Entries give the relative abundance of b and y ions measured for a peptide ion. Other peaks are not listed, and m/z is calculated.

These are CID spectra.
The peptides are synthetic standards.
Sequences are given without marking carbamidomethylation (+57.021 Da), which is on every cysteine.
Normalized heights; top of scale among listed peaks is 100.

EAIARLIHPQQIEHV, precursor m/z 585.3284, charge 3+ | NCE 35
249.140 | 1 <y4++>
255.145 | 7 <y2>
384.188 | 2 <y3>
425.725 | 45 <y7++>
452.772 | 13 <b8++>
494.254 | 3 <y8++>
497.272 | 3 <y4>
550.796 | 3 <y9++>
565.327 | 4 <b10++>
607.338 | 4 <y10++>
625.330 | 5 <y5>
629.357 | 9 <b11++>
654.393 | 2 <b6>
685.899 | 13 <b12++>
720.907 | 6 <y12++>
750.420 | 100 <b13++>
753.389 | 3 <y6>
767.477 | 16 <b7>
777.449 | 7 <y13++>
812.968 | 1 <y14++>
818.950 | 21 <b14++>
850.442 | 17 <y7>
904.536 | 53 <b8>

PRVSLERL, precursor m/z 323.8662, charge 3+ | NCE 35
177.118 | 6 <b3++>
220.634 | 37 <b4++>
254.161 | 43 <b2>
265.668 | 20 <y4++>
277.176 | 9 <b5++>
288.203 | 14 <y2>
309.184 | 20 <y5++>
341.698 | 11 <b6++>
353.230 | 9 <b3>
358.719 | 6 <y6++>
417.246 | 100 <y3>
419.748 | 14 <b7++>
436.769 | 23 <y7++>
440.262 | 43 <b4>
530.330 | 26 <y4>
553.346 | 3 <b5>
617.362 | 6 <y5>

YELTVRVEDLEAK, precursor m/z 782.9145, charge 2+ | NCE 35
293.113 | 5 <b2>
347.193 | 2 <y3>
406.197 | 2 <b3>
460.277 | 48 <y4>
507.245 | 1 <b4>
553.280 | 3 <b9++>
575.304 | 8 <y5>
580.320 | 2 <y10++>
606.313 | 1 <b5>
609.822 | 2 <b10++>
636.862 | 39 <y11++>
674.343 | 2 <b11++>
701.383 | 4 <y12++>
704.346 | 2 <y6>
709.862 | 1 <b12++>
762.414 | 5 <b6>
803.415 | 2 <y7>
861.483 | 3 <b7>
959.516 | 5 <y8>
990.525 | 14 <b8>
1058.584 | 3 <y9>
1105.552 | 100 <b9>
1159.632 | 4 <y10>
1218.636 | 12 <b10>
1272.716 | 3 <y11>
1347.679 | 56 <b11>
1418.716 | 24 <b12>

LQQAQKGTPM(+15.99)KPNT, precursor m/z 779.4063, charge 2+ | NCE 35
331.161 | 31 <y3>
370.208 | 14 <b3>
441.246 | 14 <b4>
459.256 | 10 <y4>
569.304 | 14 <b5>
594.806 | 3 <y11++>
606.292 | 7 <y5>
614.329 | 14 <b11++>
658.835 | 14 <y12++>
662.856 | 21 <b12++>
697.399 | 7 <b6>
703.344 | 59 <y6>
719.877 | 48 <b13++>
722.864 | 55 <y13++>
754.421 | 3 <b7>
804.392 | 10 <y7>
855.468 | 100 <b8>
861.413 | 31 <y8>
952.521 | 7 <b9>
989.508 | 21 <y9>
1099.556 | 10 <b10>
1117.567 | 10 <y10>
1227.651 | 52 <b11>
1316.663 | 7 <y12>

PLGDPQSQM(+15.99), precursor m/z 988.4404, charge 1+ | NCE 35
381.144 | 7 <y3>
383.193 | 11 <b4>
606.255 | 100 <y5>
608.304 | 12 <b6>
695.336 | 13 <b7>
721.282 | 4 <y6>
778.304 | 7 <y7>
823.394 | 49 <b8>
891.388 | 2 <y8>

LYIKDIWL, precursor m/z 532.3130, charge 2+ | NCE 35
277.155 | 46 <b2>
318.181 | 20 <y2>
390.239 | 9 <b3>
431.265 | 5 <y3>
466.766 | 53 <b7++>
475.771 | 18 <y7++>
518.334 | 6 <b4>
546.292 | 1 <y4>
633.361 | 3 <b5>
674.387 | 23 <y5>
746.445 | 34 <b6>
787.471 | 100 <y6>
932.524 | 58 <b7>
950.535 | 6 <y7>

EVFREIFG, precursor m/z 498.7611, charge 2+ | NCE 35
223.108 | 100 <y2>
229.118 | 5 <b2>
336.192 | 2 <y3>
384.706 | 2 <y6++>
387.711 | 7 <b6++>
461.245 | 70 <b7++>
465.234 | 2 <y4>
621.336 | 5 <y5>
768.404 | 18 <y6>
774.414 | 63 <b6>

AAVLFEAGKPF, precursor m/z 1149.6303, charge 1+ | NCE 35
355.234 | 4 <b4>
391.234 | 4 <y3>
448.255 | 6 <y4>
502.302 | 13 <b5>
519.293 | 11 <y5>
631.345 | 54 <b6>
648.335 | 5 <y6>
702.382 | 82 <b7>
759.404 | 82 <b8>
795.404 | 8 <y7>
887.499 | 100 <b9>
908.488 | 5 <y8>
984.551 | 38 <b10>
1007.556 | 3 <y9>

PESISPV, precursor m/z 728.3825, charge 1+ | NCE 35
215.139 | 5 <y2>
227.103 | 14 <b2>
302.171 | 12 <y3>
314.135 | 24 <b3>
415.255 | 2 <y4>
427.219 | 27 <b4>
502.287 | 5 <y5>
514.251 | 100 <b5>
611.304 | 17 <b6>
631.330 | 3 <y6>

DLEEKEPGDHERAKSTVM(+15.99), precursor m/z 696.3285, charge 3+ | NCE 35
229.118 | 7 <b2>
265.122 | 4 <y2>
358.161 | 7 <b3>
404.721 | 4 <y7++>
453.201 | 4 <y4>
469.242 | 3 <y8++>
487.203 | 14 <b4>
537.772 | 100 <y9++>
575.754 | 2 <b10++>
581.296 | 4 <y5>
595.285 | 3 <y10++>
615.298 | 11 <b5>
623.796 | 8 <y11++>
640.276 | 15 <b11++>
652.333 | 19 <y6>
672.322 | 91 <y12++>
718.326 | 11 <b12++>
736.844 | 38 <y13++>
744.341 | 37 <b6>
753.845 | 2 <b13++>
800.891 | 53 <y14++>
808.435 | 4 <y7>
817.892 | 14 <b14++>
841.394 | 1 <b7>
861.408 | 4 <b15++>
865.412 | 48 <y15++>
898.415 | 7 <b8>
911.932 | 12 <b16++>
929.934 | 23 <y16++>
937.477 | 1 <y8>
961.466 | 60 <b17++>
1013.442 | 31 <b9>
1074.536 | 4 <y9>
1150.501 | 1 <b10>
1279.544 | 2 <b11>
1343.637 | 1 <y12>